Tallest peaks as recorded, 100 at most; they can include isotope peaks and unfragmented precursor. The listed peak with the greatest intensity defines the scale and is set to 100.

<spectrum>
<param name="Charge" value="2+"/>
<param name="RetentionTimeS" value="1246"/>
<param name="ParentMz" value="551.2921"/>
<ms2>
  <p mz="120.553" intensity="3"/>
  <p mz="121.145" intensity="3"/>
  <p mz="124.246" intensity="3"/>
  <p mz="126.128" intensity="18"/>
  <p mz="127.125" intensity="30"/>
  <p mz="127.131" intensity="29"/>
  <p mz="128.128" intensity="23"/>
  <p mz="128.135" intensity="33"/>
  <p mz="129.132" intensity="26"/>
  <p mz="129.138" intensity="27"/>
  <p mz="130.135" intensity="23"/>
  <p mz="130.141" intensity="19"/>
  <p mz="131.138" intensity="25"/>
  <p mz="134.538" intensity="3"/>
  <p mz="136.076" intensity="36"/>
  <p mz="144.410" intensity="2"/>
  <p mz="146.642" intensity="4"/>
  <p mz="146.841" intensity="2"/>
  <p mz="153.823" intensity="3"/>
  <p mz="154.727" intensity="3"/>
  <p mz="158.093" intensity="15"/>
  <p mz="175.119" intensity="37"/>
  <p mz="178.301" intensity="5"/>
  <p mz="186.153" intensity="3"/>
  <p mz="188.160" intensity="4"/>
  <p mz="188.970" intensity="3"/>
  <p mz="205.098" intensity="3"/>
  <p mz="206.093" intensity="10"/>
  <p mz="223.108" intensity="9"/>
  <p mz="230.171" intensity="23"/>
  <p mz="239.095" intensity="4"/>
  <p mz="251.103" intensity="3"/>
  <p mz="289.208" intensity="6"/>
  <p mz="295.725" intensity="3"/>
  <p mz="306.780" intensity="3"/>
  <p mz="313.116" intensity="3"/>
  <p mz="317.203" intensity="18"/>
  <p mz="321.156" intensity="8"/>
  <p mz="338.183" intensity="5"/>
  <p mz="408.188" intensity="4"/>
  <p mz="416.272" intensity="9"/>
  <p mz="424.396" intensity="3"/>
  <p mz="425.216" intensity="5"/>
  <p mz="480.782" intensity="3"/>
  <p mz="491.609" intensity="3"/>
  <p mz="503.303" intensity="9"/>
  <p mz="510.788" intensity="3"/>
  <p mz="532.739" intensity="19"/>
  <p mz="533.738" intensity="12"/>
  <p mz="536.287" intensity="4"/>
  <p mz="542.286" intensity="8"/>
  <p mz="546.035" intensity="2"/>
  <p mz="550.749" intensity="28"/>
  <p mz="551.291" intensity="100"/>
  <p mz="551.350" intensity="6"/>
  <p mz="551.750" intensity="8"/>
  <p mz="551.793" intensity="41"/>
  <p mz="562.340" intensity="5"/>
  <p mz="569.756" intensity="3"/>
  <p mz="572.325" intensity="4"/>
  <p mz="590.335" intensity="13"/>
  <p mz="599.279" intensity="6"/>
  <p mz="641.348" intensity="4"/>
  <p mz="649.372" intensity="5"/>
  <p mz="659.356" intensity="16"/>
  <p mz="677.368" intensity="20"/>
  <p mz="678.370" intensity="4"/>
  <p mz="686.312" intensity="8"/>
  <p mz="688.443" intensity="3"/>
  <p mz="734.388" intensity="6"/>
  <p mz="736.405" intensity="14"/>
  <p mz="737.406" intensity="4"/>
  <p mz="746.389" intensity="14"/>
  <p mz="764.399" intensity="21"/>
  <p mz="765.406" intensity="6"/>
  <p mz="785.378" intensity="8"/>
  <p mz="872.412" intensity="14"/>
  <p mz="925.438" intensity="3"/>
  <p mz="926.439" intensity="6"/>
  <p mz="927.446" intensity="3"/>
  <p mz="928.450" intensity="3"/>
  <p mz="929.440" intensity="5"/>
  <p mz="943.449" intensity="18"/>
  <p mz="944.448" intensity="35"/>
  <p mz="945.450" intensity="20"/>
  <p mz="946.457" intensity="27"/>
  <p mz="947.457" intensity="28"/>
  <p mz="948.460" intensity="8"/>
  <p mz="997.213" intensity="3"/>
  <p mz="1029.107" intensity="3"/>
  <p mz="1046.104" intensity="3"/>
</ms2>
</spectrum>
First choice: [TMT6plex]-SVSSSSYR
Chance of being right: 99%
PTMs: a TMT 6/10/11-plex tag on the N-terminus
Elemental formula: C43[13C]4H77N12[15N]O17
Calculated mass: 1100.5665 Da
Mass error: +2.9 ppm
Share of listed intensity explained: 68%
Bonds covered: 7 of 7
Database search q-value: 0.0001
Neutral mass: 1100.570 Da
Peak labels: tag reporter 126.128; tag reporter 127.125; tag reporter 127.131; tag reporter 128.128; tag reporter 128.135; tag reporter 129.132; tag reporter 129.138; tag reporter 130.135; tag reporter 130.141; tag reporter 131.138; immonium Y 136.076; y1-NH3 158.093; y1 175.119; int. SY-CO 223.108; intact tag 230.171; int. SY 251.103; a1 289.208; b1 317.203; y2-NH3 321.156; y2 338.183; y3-NH3 408.188; b2 416.272; y3 425.216; b3 503.303; precursor-H2O^2 542.286; precursor^2 551.291; precursor^2 M+1 551.793; a4 562.340; b4-H2O 572.325; b4 590.335; y5 599.279; a5 649.372; b5-H2O 659.356; b5 677.368; b5 M+1 678.370; y6 686.312; a6 736.405; a6 M+1 737.406; b6-H2O 746.389; b6 764.399; b6 M+1 765.406; y7 785.378

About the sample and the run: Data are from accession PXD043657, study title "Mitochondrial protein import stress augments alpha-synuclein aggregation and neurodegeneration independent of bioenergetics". Species: Mus musculus. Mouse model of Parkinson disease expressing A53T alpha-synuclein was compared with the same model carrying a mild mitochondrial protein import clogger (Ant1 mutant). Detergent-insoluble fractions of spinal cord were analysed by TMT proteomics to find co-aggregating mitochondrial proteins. Conditions of this sample: material: spinal cord, Triton X-100 insoluble fraction; extract: 0.5% Triton X-100 insoluble fraction. enzyme=trypsin. Instrument | Orbitrap Fusion Lumos.